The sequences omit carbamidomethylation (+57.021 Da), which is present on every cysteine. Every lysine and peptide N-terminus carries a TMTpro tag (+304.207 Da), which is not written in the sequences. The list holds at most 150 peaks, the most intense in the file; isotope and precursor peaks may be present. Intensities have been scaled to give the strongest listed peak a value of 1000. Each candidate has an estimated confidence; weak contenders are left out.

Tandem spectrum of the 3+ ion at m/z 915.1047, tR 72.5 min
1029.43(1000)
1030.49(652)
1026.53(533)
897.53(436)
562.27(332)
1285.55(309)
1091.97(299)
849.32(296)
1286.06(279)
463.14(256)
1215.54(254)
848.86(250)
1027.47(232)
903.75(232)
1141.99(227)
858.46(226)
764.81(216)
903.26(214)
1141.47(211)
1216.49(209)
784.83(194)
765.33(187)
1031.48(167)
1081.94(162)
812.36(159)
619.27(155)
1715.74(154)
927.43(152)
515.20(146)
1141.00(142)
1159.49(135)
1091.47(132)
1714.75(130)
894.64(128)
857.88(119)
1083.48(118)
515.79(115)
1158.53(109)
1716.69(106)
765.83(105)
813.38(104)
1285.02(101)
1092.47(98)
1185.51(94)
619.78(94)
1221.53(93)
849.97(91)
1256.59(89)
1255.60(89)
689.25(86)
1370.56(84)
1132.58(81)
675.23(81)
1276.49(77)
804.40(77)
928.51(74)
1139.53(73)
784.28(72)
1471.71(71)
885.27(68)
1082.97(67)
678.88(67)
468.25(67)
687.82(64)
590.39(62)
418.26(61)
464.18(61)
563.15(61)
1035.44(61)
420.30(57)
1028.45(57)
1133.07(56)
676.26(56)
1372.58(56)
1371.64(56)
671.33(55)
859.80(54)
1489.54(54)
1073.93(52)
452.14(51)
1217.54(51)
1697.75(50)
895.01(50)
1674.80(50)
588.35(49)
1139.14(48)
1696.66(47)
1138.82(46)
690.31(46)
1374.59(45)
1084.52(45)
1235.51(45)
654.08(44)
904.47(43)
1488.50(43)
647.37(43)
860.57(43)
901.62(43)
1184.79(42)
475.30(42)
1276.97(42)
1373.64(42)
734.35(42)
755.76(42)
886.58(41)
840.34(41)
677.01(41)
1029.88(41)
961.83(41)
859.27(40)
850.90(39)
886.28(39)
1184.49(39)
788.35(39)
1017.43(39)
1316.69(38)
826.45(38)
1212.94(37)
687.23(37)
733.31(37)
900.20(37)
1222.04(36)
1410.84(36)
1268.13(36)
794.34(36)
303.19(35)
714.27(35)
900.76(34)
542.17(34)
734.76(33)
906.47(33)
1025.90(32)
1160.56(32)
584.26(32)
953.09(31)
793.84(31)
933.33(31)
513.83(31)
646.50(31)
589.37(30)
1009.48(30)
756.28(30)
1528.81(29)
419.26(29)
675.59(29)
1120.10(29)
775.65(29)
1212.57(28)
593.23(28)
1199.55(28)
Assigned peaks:
| m/z | ion |
|---|---|
| 1029.43 | y9 |
| 1026.53 | b6 |
| 897.53 | b15-H2O++ |
| 562.27 | y5 |
| 1285.55 | b22++ |
| 1091.97 | b18++ |
| 463.14 | y4 |
| 1215.54 | y11 |
| 848.86 | b14-H2O++ |
| 1027.47 | b6 13C |
| 764.81 | b12++ |
| 1216.49 | y11 13C |
| 812.36 | b4 |
| 1715.74 | b14 13C |
| 927.43 | b5 |
| 515.20 | y9++ |
| 1141.00 | b19++ |
| 1714.75 | b14 |
| 857.88 | b14++ |
| 1083.48 | b7 |
| 1158.53 | y10 |
| 813.38 | b4 13C |
| 1221.53 | b20++ |
| 1255.60 | b9 |
| 1370.56 | b10 |
| 675.23 | y6 |
| 804.40 | y7 |
| 928.51 | b5 13C |
| 464.18 | y4 13C |
| 563.15 | y5 13C |
| 1371.64 | b10 13C |
| 1084.52 | b7 13C |
| 1184.49 | b8 |
| 794.34 | b4-H2O |
| 303.19 | y3 |
| 584.26 | a2 |
| 1528.81 | b12 |
First choice: FCTVDVGTAN[Deamidated]GTGEPQEIVCGAR
Chance of being right: 85%
Calculated monoisotopic mass: 2742.2914 Da
Intensity explained: 44%
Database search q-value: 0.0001
Protein: Phenylalanine--tRNA ligase beta subunit (pheT, A0A291Q3X9)
Residues: 68-90
Observed mass: 2742.292 Da

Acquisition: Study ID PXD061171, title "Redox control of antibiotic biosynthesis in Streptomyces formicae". Organism of origin: Streptomyces formicae. Recorded for this sample: material: whole-cell biomass; medium: SFM agar; time: 5 days growth. Protease: trypsin. Fragmentation was carried out by CID, with Orbitrap Eclipse as the instrument. Low-resolution MS/MS; allow 0.5 m/z on fragment masses.